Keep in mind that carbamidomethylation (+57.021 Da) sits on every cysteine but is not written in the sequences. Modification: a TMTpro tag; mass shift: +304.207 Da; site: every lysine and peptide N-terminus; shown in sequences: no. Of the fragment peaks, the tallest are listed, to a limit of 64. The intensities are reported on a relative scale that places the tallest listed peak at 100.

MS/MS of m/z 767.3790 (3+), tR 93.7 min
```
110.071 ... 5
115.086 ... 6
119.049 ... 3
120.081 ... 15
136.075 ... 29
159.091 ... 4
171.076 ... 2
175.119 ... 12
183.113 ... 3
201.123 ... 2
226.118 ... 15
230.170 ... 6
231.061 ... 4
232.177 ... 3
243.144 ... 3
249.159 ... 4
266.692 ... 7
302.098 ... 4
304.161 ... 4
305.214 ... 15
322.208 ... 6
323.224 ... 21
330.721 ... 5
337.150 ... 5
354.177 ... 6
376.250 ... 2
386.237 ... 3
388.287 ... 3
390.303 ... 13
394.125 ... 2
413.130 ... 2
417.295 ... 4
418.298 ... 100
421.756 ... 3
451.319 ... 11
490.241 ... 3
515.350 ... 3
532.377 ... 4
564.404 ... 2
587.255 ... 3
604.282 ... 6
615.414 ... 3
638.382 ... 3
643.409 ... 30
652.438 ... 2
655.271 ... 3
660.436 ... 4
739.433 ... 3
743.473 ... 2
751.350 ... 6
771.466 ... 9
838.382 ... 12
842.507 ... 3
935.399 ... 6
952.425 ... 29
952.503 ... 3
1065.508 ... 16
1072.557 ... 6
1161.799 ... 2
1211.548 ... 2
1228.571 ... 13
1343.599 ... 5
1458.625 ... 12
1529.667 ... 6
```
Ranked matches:
#1 LPQQAN[+0.9840]DYLNSFNWER [0.99]
Theoretical neutral mass: 2299.1194 Da
Precursor mass error: -1.8 ppm
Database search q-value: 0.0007
Observed mass: 2299.115 Da
Stretches of unproven order: none
Fragment annotation:
120.081 → Imm-F
136.075 → Imm-Y
159.091 → Imm-W
175.119 → y1
226.118 → int(PQ)
231.061 → int(N[+0.9840]D)
302.098 → int(AN[+0.9840]D)
304.161 → y2
305.214 → intact tag
354.177 → int(PQQ)
390.303 → a1
394.125 → int(N[+0.9840]DY)
418.298 → b1
490.241 → y3
515.350 → b2
587.255 → y4-NH3
604.282 → y4
615.414 → a3
643.409 → b3
655.271 → int(PQQAN[+0.9840]D)
743.473 → a4
751.350 → y5
771.466 → b4
838.382 → y6
842.507 → b5
935.399 → y7-NH3
952.425 → y7
1065.508 → y8
1072.557 → b7
1211.548 → y9-NH3
1228.571 → y9
1343.599 → y10
1458.625 → y11
1529.667 → y12

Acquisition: The sample was taken from Homo sapiens. The peptides come from proteins digested with trypsin. Precursors were fragmented using HCD; instrument: Orbitrap Exploris 480.